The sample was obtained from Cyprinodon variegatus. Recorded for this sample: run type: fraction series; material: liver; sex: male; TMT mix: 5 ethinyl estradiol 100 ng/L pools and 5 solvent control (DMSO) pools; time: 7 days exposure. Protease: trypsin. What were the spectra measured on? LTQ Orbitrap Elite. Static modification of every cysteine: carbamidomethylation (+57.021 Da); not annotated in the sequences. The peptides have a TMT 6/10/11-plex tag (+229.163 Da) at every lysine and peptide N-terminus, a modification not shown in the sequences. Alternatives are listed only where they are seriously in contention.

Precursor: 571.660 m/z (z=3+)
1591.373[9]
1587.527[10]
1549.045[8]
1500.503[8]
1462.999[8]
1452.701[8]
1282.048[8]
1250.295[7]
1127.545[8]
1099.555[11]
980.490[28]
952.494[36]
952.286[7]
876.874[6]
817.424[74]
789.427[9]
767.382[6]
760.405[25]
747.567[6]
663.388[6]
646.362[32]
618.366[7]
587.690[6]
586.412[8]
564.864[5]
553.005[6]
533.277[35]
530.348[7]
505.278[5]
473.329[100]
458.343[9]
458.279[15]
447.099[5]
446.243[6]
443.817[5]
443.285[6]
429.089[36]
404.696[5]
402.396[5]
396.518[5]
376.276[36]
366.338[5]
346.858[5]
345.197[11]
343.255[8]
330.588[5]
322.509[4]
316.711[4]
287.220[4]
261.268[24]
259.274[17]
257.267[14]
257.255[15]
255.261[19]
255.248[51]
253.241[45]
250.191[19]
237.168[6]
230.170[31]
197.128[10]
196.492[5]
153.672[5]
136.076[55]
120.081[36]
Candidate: DTSLNGYFIPK
Confidence: firm
Other possibilities: none found
PTMs: only the fixed ones; Formula: C74[13C]8H127N15[15N]2O22; Calculated mass: 1711.9551 Da; Share of listed intensity explained: 52%; Cleavages seen: 10 of 10; Measured neutral mass: 1711.958 Da; Stretches of unproven order: none
Fragment matches: [(376.276, "y1 +K"), (473.329, "y2 +P"), (237.168, "y2++"), (586.412, "y3 +I"), (345.197, "b1 +D"), (446.243, "b2 +T"), (533.277, "b3 +S"), (646.362, "b4 +L"), (760.405, "b5 +N"), (817.424, "b6 +G"), (980.490, "b7 +Y"), (505.278, "a3"), (618.366, "a4"), (789.427, "a6"), (952.494, "a7"), (120.081, "Imm-F"), (136.076, "Imm-Y"), (230.170, "tag ion")]